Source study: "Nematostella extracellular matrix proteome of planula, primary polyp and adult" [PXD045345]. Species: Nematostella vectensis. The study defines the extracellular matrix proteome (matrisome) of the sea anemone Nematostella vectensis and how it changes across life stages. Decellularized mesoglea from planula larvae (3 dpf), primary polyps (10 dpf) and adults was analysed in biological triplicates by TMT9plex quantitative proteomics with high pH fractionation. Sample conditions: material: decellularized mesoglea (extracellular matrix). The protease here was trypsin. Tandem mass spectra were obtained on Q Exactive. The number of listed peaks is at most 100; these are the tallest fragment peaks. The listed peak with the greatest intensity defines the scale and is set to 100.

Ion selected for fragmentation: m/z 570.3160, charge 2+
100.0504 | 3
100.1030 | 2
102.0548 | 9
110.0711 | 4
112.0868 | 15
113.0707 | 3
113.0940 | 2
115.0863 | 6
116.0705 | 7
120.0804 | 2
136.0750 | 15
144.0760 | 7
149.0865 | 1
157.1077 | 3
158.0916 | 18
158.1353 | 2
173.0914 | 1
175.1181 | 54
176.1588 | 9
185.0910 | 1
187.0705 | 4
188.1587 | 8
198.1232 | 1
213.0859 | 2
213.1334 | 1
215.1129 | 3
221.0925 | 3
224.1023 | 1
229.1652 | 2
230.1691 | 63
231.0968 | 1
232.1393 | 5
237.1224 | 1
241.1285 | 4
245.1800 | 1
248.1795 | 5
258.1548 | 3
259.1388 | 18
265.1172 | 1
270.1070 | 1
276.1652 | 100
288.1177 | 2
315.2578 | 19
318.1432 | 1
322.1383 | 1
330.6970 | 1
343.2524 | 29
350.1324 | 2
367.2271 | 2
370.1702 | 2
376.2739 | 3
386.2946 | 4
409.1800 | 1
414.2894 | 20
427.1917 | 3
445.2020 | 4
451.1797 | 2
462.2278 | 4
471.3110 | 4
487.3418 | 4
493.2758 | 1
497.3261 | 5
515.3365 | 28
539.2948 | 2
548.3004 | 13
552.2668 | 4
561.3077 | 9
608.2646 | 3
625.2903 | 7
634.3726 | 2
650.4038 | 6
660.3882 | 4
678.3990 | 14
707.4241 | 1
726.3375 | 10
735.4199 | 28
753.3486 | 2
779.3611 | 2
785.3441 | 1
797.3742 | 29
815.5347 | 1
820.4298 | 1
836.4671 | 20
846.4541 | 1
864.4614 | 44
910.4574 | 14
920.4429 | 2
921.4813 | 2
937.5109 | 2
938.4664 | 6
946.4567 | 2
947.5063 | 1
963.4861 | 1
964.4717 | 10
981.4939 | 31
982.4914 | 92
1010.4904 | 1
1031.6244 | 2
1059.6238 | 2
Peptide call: [+229.1629]-LATYGETR, probability 0.99
PTMs: a TMT 6/10/11-plex tag on the N-terminus
Chemical formula: C47[13C]4H83N12[15N]O16
Monoisotopic mass: 1138.6185 Da
Backbone bonds with an ion: 7 of 7
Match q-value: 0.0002
Protein match: Propionyl-CoA carboxylase alpha chain, mitochondrial (NEMVEDRAFT_v1g171935, A7SLP5)
Taxon: Nematostella vectensis
Residues the ladder does not order: none
Ion assignments: E immonium = 102.0548 | R-NH3 immonium = 112.0868 | Y immonium = 136.0750 | y1-H2O = 157.1077 | y1-NH3 = 158.0916 | internal-AT = 173.0914 | y1 = 175.1181 | internal-GE = 187.0705 | internal-ET-H2O = 213.0859 | internal-YG = 221.0925 | tag ion = 230.1691 | internal-ET = 231.0968 | internal-TY-CO = 237.1224 | y2-H2O = 258.1548 | y2-NH3 = 259.1388 | internal-TY = 265.1172 | internal-GET-H2O = 270.1070 | y2 = 276.1652 | internal-GET = 288.1177 | a1 = 315.2578 | internal-TYG = 322.1383 | b1 = 343.2524 | internal-YGE = 350.1324 | a2 = 386.2946 | b2 = 414.2894 | y4-NH3 = 445.2020 | internal-TYGE = 451.1797 | y4 = 462.2278 | a3 = 487.3418 | b3-H2O = 497.3261 | b3 = 515.3365 | precursor-H2O 2+ = 561.3077 | y5-NH3 = 608.2646 | y5 = 625.2903 | a4 = 650.4038 | b4-H2O = 660.3882 | b4 = 678.3990 | a5 = 707.4241 | y6 = 726.3375 | b5 = 735.4199 | y7-H2O = 779.3611 | y7 = 797.3742 | a6 = 836.4671 | b6-H2O = 846.4541 | b6 = 864.4614 | b7-H2O = 947.5063